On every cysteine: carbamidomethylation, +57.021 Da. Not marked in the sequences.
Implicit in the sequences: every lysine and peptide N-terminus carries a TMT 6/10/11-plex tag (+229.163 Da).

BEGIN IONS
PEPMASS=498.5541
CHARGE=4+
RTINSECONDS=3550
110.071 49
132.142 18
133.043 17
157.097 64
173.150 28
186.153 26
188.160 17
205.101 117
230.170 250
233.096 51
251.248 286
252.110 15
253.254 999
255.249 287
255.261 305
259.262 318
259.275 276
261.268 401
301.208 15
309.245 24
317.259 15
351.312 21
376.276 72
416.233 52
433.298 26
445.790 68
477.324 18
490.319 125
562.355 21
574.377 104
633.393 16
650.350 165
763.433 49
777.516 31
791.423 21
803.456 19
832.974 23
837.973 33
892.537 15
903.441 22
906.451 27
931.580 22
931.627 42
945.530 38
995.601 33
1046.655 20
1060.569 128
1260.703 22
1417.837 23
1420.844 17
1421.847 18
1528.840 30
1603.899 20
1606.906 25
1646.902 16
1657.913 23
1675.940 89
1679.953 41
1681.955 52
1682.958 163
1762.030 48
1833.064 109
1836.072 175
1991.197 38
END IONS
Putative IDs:
#1 ADGKDDKPTK	90%
Mods: only the fixed ones
Chemical formula: C76[13C]16H155N17[15N]4O26
Intensity explained: 14%
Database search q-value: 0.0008
Order not shown by the fragments: G3-D5
Annotated peaks: {"tag ion": 230.17, "b1": 301.21, "y1": 376.28, "b2": 416.23, "y2": 477.32, "y3": 574.38, "y4": 931.63, "b5": 945.53, "y5": 1046.66, "b6": 1060.57, "b7": 1417.84, "prec": 1991.20}

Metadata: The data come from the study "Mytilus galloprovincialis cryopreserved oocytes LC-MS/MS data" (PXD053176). The sample derives from Mytilus galloprovincialis. Sample conditions: material: oocytes; multiplexed conditions: seawater control, DMSO 1.5 M, ethylene glycol 1.5 M, each cryoprotectant with flash freezing or monitored slow freezing; fraction: 4. Protease for the digest: trypsin. Source instrument: LTQ Orbitrap Elite.